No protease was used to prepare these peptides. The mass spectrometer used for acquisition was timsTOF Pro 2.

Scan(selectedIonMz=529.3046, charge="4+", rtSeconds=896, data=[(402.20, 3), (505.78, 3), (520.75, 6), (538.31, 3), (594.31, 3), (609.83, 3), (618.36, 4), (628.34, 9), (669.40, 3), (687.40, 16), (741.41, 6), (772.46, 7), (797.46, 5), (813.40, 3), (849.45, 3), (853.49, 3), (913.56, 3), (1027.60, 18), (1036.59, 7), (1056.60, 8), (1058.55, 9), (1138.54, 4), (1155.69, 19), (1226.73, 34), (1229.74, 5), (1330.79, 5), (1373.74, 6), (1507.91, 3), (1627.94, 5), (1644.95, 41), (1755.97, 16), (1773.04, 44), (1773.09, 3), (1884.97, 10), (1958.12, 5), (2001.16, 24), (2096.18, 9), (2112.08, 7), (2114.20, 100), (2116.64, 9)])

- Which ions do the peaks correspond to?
  913.56 (y7), 1027.60 (y8 +N), 1155.69 (y9 +K), 1226.73 (y10 +A), 687.40 (y11 2+ +F), 772.46 (y13 2+ +GI), 1644.95 (y14 +T), 1773.04 (y15 +K), 2001.16 (y17 +DI), 741.41 (b7), 669.40 (y5-NH3), 797.46 (y6-NH3), 505.78 (y8-NH3 2+), 1627.94 (y14-NH3), 2114.20 (precursor)

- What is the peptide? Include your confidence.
  [Acetyl]-ADIKTGIFAKNVQKRLNR
How sure: high

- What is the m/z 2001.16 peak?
  Peak at m/z 2001.16, assigned y17: the last 17 residues (DIKTGIFAKNVQKRLNR), charge 1+.

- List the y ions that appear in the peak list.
  y7, y8, y9, y10, y11, y13, y14, y15 and y17.

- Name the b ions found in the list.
  b7.

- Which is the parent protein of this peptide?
  Amphiphysin (Amph, O08838), residues 2 to 19; number of other genes with the same peptide: 1.